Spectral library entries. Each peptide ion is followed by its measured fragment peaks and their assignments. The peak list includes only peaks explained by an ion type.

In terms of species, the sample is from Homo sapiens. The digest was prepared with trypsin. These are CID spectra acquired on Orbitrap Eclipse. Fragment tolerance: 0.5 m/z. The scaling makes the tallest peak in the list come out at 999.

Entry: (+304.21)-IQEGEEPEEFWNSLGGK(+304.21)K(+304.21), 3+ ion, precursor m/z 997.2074
1879.87   126 b_13
1792.79   170 b_12
1679.81   161 b_11 iso1
1678.78   165 b_11
1644.87   282 y_9
1498.90   157 y_8 iso1
1497.97   335 y_8
1493.75   216 b_10 iso1
1492.75   742 b_10
1346.66   285 b_9 iso1
1345.70   768 b_9
1312.80   199 y_7 iso1
1311.85   647 y_7
1286.77   454 y_17^2
1270.46   999 b_17^2
1222.79   277 y_16^2
1217.53   182 b_8 iso1
1216.62   465 b_8
1198.77   194 y_6 iso1
1197.85   581 y_6
1158.33   777 y_15^2
1110.82   391 y_5
973.52   164 b_6-17
962.47   593 a_6
940.70   434 y_3
883.61   201 y_2
862.34   238 b_5 iso1
861.49   988 b_5
823.34   667 y_9^2
749.56   477 y_8^2
732.47   250 b_4
675.44   711 b_3
656.50   241 y_7^2
599.67   280 y_6^2
547.33   146 b_2 iso1
546.34   350 b_2
470.84   136 y_3^2
451.33   351 y_1
418.25   851 b_1
390.37   250 a_1
How sure: confident

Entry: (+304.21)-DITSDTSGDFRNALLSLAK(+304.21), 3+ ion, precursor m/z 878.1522
1197.60   250 b_9 iso1
1196.60   341 b_9
1107.46   109 y_18^2
1006.54   121 b_7-18
930.57   263 y_6-18
899.22   295 y_14^2
837.49   192 b_5 iso1
836.38   313 b_5
835.48   224 y_5
805.41   99 y_12^2
750.47   223 b_11^2
719.28   763 y_10^2
635.46   999 y_3
634.40   95 b_3
451.37   851 y_1
How sure: probable

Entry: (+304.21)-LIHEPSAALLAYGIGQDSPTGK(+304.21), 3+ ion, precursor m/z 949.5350
1497.87   76 y_12
1426.69   98 y_11
1420.87   146 b_11
1349.89   71 b_10
1264.77   164 y_10 iso1
1263.73   251 y_10
1236.64   103 b_9
1199.12   130 b_21^2
1093.64   588 y_8
1076.57   62 y_8-17
1071.34   657 b_18^2
1036.67   153 y_7
1027.78   438 b_17^2
981.50   44 b_6
970.42   143 b_16^2
909.57   179 y_6 iso1
908.49   285 y_6
906.19   274 b_15^2
877.77   700 b_14^2
821.26   999 b_13^2
798.50   51 b_4 iso1
797.51   163 b_4
794.68   112 y_5 iso1
793.49   481 y_5
792.67   321 b_12^2
714.32   101 y_11^2
711.19   872 b_11^2
707.51   144 y_4 iso1
706.51   437 y_4
705.37   86 y_11-17^2 or y_11-18^2
689.45   51 y_4-17
675.70   537 b_10^2
668.41   79 b_3
618.95   451 b_9^2
609.33   46 y_3
603.97   100 y_9^2
562.39   334 b_8^2
531.44   53 b_2
508.32   113 y_2
451.34   55 y_1
334.94   57 b_3^2
How sure: confident